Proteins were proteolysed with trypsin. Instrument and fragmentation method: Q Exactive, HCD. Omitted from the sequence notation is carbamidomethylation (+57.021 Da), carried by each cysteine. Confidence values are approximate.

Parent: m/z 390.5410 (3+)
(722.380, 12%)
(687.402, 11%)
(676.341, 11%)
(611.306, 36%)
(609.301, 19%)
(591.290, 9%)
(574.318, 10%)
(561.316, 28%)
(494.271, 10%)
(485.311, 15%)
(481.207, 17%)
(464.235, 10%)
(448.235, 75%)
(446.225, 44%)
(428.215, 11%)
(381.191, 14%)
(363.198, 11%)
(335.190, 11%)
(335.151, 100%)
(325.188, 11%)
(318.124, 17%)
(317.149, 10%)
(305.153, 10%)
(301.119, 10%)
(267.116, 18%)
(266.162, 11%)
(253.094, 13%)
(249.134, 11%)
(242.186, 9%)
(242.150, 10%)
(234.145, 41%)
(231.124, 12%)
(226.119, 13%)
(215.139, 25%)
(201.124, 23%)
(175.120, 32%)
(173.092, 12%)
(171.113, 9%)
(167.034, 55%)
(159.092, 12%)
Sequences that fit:
- KHDLDLICR - 0.99
Precursor mass error: -0.9 ppm | Bond coverage: 7 of 8 | Measured neutral mass: 1168.601 Da | Termini: one end was not made by the enzyme | Residues whose order the peaks leave open: K1-H2
Labelled peaks:
(722.380, 12%) = b6
(687.402, 11%) = unassigned
(676.341, 11%) = y5
(611.306, 36%) = unassigned
(609.301, 19%) = b5
(591.290, 9%) = b5-H2O
(574.318, 10%) = unassigned
(561.316, 28%) = y4
(494.271, 10%) = b4
(485.311, 15%) = unassigned
(481.207, 17%) = int. HDLD
(464.235, 10%) = unassigned
(448.235, 75%) = y3
(446.225, 44%) = unassigned
(428.215, 11%) = unassigned
(381.191, 14%) = b3
(363.198, 11%) = unassigned
(335.190, 11%) = unassigned
(335.151, 100%) = y2
(325.188, 11%) = unassigned
(318.124, 17%) = y2-NH3
(317.149, 10%) = unassigned
(305.153, 10%) = b5²⁺
(301.119, 10%) = unassigned
(267.116, 18%) = unassigned
(266.162, 11%) = b2
(253.094, 13%) = int. HD
(249.134, 11%) = b2-NH3
(242.186, 9%) = unassigned
(242.150, 10%) = unassigned
(234.145, 41%) = unassigned
(231.124, 12%) = unassigned
(226.119, 13%) = unassigned
(215.139, 25%) = unassigned
(201.124, 23%) = unassigned
(175.120, 32%) = y1
(173.092, 12%) = unassigned
(171.113, 9%) = unassigned
(167.034, 55%) = unassigned
(159.092, 12%) = unassigned